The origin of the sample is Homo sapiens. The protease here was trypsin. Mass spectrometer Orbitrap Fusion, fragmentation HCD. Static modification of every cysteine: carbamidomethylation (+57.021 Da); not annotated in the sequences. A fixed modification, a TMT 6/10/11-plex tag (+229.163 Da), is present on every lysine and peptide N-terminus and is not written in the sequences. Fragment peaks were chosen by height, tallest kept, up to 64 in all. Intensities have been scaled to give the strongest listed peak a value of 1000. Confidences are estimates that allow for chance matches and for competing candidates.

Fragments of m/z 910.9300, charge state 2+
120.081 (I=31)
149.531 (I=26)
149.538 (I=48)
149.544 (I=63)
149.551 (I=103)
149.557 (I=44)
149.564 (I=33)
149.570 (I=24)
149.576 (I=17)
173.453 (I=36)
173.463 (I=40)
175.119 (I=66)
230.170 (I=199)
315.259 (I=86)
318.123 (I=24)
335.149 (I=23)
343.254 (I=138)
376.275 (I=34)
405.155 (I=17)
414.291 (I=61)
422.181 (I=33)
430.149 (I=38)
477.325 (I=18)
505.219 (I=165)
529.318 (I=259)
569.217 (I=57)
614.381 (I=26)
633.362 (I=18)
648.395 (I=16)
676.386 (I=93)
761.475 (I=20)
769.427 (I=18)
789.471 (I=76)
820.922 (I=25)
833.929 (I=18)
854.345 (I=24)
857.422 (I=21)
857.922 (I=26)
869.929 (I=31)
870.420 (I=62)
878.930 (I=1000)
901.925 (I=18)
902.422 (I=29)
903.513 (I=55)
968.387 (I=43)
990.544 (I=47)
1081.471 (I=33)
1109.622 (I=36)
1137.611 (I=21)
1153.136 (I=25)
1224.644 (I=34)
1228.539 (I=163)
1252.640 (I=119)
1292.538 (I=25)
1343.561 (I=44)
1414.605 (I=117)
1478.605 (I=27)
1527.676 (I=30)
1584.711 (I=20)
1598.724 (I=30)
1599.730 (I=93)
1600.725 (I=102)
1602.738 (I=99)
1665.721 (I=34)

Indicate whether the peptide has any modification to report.
Yes, the peptide is modified: oxidation on M10.

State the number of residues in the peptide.
The peptide is 13 residues long.

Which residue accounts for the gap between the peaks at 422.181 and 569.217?
The gap comes to 147.036. The residue that fits is methionine (M) with oxidation, residue mass 147.035.

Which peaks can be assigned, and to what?
| m/z | ion |
|---|---|
| 878.930 | p-CH4SO 2+ |
| 529.318 | b3 |
| 230.170 | cleaved tag |
| 505.219 | y4-CH4SO |
| 1228.539 | y10-CH4SO |
| 343.254 | b1 |
| 1252.640 | b9 |
| 1414.605 | y12-CH4SO |
| 676.386 | b4 |
| 315.259 | a1 |
| 789.471 | b5 |
| 175.119 | y1 |
| 414.291 | b2 |
| 569.217 | y4 |
| 903.513 | b6 |
| 990.544 | b7 |
| 1343.561 | y11-CH4SO |
| 968.387 | y8-CH4SO |
| 1109.622 | a8 |
| 1224.644 | a9 |
| 1081.471 | y9-CH4SO |
| 422.181 | y3 |
| 120.081 | imm. F |
| 902.422 | p-NH3 2+ |
| 1478.605 | y12 |
| 1292.538 | y10 |
| 318.123 | y2-NH3 |
| 854.345 | y7-CH4SO |
| 335.149 | y2 |
| 1137.611 | b8 |
| 761.475 | a5 |
| 901.925 | p-H2O 2+ |
| 405.155 | y3-NH3 |
| 648.395 | a4 |

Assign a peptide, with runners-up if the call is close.
IADFLNSFDM[Oxidation]SCR [firm, 99%]

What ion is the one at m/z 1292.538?
m/z 1292.538 represents y10, namely the last 10 residues (FLNSFDMSCR), charge 1+.

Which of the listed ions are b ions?
b1, b2, b3, b4, b5, b6, b7, b8 and b9.

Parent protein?
Protein BRICK1 (BRK1, Q8WUW1), residues 32 to 44.